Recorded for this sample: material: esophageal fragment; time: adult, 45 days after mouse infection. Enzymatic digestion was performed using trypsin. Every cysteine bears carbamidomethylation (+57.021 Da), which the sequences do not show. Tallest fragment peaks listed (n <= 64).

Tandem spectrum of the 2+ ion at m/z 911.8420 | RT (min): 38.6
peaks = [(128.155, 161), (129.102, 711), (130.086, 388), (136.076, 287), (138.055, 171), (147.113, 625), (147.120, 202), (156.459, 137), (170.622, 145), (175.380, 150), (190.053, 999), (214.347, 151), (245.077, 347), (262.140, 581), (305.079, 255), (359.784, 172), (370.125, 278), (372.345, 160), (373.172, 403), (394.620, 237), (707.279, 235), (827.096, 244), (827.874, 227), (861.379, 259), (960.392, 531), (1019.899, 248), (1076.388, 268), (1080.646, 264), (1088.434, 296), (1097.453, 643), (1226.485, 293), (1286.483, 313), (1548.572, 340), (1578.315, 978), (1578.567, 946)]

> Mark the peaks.
129.10 (y1-18); 130.09 (y1-17); 136.08 (imm. Y); 147.11 (y1); 190.05 (b1); 262.14 (y2); 305.08 (b2); 370.13 (b3-64); 373.17 (y3-18); 960.39 (y7); 1076.39 (b8-64); 1097.45 (y8); 1226.49 (y9)

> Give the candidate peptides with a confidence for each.
[+42.0106]-M[+15.9949]DEYEHYNYEEDK
Conf.: 99%